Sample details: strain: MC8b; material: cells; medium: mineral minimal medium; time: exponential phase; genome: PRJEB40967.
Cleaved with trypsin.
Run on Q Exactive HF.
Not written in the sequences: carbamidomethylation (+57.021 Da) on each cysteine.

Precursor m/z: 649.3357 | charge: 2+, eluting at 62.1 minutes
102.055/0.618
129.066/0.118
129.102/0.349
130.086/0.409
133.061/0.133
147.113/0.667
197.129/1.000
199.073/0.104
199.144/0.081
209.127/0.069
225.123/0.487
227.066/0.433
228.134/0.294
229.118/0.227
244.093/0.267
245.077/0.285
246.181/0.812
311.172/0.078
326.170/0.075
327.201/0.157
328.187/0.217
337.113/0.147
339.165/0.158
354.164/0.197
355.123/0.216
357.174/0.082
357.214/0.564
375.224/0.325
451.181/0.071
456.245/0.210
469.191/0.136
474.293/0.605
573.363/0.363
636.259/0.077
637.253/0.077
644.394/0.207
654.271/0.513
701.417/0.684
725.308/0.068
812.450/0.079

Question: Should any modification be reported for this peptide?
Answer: Affirmative: cyclisation to pyroglutamate on the N-terminus.

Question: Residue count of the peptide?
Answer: 12 residues.

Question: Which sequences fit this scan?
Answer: [Gln->pyro-Glu]-QLEDQGAVVEVK
Probability correct: 0.99

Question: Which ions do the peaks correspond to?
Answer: a2+ = 197.129 | y2+ = 246.181 | y7+ = 701.417 | y1+ = 147.113 | imm. E = 102.055 | y4+ = 474.293 | y3-H2O+ = 357.214 | b6+ = 654.271 | b2+ = 225.123 | int ED-H2O = 227.066 | y1-NH3+ = 130.086 | y5+ = 573.363 | y1-H2O+ = 129.102 | y3+ = 375.224 | int GAV = 228.134 | int ED = 245.077 | int DQ = 244.093 | int VE = 229.118 | int VVE = 328.187 | y6+ = 644.394 | b3+ = 354.164 | int GAVV = 327.201 | b4+ = 469.191 | int GA = 129.066 | int VV = 199.144 | y8-NH3+ = 812.450 | b6-H2O+ = 636.259 | a3+ = 326.170 | b4-H2O+ = 451.181 | b7+ = 725.308

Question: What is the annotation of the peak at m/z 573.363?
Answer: The peak at m/z 573.363 comes from y5+, that is, the last 5 residues (VVEVK), charge 1+.

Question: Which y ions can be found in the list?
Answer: y1, y2, y3, y4, y5, y6 and y7.

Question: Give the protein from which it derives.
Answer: Large ribosomal subunit protein bL12 (rplL, A0A1I7NCX2, Hyphomicrobium facile), residues 112 to 123; number of other genes with the same peptide: 1.